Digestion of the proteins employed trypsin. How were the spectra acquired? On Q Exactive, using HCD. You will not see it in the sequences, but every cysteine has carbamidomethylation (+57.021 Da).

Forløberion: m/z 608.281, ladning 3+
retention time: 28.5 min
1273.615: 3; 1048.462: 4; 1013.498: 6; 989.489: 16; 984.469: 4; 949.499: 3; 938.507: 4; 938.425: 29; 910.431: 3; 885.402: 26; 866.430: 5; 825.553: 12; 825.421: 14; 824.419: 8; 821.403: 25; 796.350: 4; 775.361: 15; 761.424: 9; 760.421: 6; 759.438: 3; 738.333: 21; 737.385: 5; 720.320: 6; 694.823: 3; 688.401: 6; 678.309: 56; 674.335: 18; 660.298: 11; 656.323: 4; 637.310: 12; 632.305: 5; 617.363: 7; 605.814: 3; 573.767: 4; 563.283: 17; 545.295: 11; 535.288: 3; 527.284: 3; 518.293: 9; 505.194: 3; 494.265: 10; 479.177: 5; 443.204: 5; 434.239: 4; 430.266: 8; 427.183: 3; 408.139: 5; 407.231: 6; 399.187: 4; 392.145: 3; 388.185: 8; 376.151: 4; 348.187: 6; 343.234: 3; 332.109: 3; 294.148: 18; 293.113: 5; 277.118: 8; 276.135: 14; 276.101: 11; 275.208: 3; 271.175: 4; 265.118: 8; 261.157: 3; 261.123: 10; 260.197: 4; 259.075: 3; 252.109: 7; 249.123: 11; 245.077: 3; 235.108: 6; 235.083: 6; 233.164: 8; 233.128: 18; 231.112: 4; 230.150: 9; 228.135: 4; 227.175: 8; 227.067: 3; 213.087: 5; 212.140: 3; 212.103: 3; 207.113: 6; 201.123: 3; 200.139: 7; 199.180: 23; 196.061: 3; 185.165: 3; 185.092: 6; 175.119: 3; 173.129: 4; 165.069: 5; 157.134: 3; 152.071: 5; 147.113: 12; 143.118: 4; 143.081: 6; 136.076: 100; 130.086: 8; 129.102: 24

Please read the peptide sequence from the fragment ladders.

The precursor has m/z 608.281 and charge 3+, which gives a neutral mass of 1821.821 Da.

In the y series, reading runs from the C-terminus and begins at water plus a proton (19.018):
y1 147.113: +128.095 = K
y2 294.148: +147.035 = M(+15.99)
y3 407.231: +113.083 = L/I
y4 494.265: +87.034 = S
y6 738.333: +244.068 = possibly D + E
y7 885.402: +147.069 = F
y8 1048.462: +163.060 = Y
Remainder from the last y ion to MH+: 774.37 = a stretch that the mass alone does not identify

Take a proton (1.007) as the start and read the b series from the N-terminus:
b2 200.139: +199.132 = possibly A + K
b3 271.175: +71.036 = A
b4 434.239: +163.064 = Y
b5 563.283: +129.044 = E
b6 678.309: +115.026 = D
b7 775.361: +97.052 = P
b8 938.425: +163.064 = Y

Putting the steps together: <gap 199.132>AYEDPYF<gap 244.068>SLM(ox)K. This is not a full sequence. L stands for leucine or isoleucine, which have the same mass.

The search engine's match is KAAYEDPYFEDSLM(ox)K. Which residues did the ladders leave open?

199.132: KA, 199.132 by calculation
244.068: ED, 244.070 by calculation
Its calculated mass is 1821.813 Da, and the precursor gives 1821.821.

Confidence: confident, 99%
Fragment matches:
| m/z | ion |
|---|---|
| 136.08 | Y immonium |
| 678.31 | b6 |
| 938.43 | b8 |
| 885.40 | y7 |
| 821.40 | y7-CH4SO |
| 129.10 | y1-H2O |
| 738.33 | y6 |
| 294.15 | y2 |
| 233.13 | PY-CO internal |
| 674.34 | y6-CH4SO |
| 563.28 | b5 |
| 775.36 | b7 |
| 147.11 | y1 |
| 660.30 | b6-H2O |
| 545.30 | y5-CH4SO |
| 261.12 | PY internal |
| 494.27 | y4 |
| 230.15 | y2-CH4SO |
| 277.12 | y2-NH3 |
| 130.09 | y1-NH3 |
| 430.27 | y4-CH4SO |
| 388.19 | b7(2+) |
| 265.12 | YE-CO internal |
| 200.14 | b2 |
| 235.11 | AY internal |
| 143.08 | AA internal |
| 407.23 | y3 |
| 185.09 | DP-CO internal |
| 207.11 | AY-CO internal |
| 720.32 | y6-H2O |
| 408.14 | YED internal |
| 213.09 | DP internal |
| 443.20 | y7(2+) |
| 293.11 | YE internal |
| 479.18 | AYED internal |
| 271.18 | b3 |
| 984.47 | y8-CH4SO |
| 434.24 | b4 |
| 1048.46 | y8 |
| 173.13 | SL-CO internal |
| 376.15 | DPY internal |
| 343.23 | y3-CH4SO |
| 245.08 | ED internal |
| 332.11 | EDS internal |
| 227.07 | ED-H2O internal |
| 201.12 | SL internal |
| 505.19 | YEDP internal |
| 535.29 | a5 |
| 392.15 | FED internal |
| 910.43 | a8 |